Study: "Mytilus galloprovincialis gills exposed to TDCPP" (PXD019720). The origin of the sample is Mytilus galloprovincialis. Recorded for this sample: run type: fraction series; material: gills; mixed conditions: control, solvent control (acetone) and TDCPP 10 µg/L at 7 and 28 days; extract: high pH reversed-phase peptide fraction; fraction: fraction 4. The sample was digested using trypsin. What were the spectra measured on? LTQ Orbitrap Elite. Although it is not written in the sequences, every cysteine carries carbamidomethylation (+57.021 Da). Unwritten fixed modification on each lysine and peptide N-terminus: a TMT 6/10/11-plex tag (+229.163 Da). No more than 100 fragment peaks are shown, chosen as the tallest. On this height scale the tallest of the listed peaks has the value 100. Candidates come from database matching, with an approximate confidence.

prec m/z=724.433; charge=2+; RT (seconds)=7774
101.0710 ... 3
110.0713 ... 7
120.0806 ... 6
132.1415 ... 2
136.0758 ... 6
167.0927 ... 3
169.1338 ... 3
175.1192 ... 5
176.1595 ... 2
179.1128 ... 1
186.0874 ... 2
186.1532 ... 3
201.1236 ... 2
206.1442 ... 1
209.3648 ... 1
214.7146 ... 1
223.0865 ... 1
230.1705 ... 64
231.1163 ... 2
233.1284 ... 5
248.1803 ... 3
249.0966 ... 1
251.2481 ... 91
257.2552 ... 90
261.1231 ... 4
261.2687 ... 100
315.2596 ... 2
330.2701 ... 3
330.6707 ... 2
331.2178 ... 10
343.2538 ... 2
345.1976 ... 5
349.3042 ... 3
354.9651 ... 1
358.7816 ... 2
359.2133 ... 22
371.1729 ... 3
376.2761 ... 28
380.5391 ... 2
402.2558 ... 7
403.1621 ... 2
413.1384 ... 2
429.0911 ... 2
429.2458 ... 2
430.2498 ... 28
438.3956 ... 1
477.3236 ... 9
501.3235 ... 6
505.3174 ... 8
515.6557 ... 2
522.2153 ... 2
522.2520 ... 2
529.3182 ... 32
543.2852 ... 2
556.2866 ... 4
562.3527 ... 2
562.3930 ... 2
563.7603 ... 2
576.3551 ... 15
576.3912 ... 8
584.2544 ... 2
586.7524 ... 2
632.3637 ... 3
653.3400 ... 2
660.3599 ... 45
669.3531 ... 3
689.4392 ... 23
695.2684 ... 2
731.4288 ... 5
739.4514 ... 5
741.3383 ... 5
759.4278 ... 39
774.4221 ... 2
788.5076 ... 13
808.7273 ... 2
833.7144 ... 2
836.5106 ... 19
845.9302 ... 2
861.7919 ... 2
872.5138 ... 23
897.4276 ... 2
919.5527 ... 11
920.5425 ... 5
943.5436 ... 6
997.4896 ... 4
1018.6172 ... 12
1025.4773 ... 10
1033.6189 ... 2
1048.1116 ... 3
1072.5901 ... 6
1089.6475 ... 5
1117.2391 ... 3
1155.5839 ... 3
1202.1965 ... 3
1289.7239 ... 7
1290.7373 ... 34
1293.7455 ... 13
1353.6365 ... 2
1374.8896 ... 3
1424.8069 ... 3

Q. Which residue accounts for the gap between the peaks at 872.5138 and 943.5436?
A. They sit 71.0298 apart, and that matches alanine (A) (residue mass 71.0371).

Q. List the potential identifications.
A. EAVMVLAEK
Conf.: firm, 99%

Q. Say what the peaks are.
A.
mz,ion
376.2761,y1
505.3174,y2
576.3551,y3
689.4392,y4
788.5076,y5
919.5527,y6
1018.6172,y7
1089.6475,y8
359.2133,b1
430.2498,b2
529.3182,b3
660.3599,b4
759.4278,b5
872.5138,b6
943.5436,b7
1072.5901,b8
331.2178,a1
402.2558,a2
501.3235,a3
632.3637,a4
731.4288,a5
230.1705,intact tag

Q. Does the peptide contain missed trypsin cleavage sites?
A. None were missed.

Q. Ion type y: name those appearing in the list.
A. y1, y2, y3, y4, y5, y6, y7 and y8.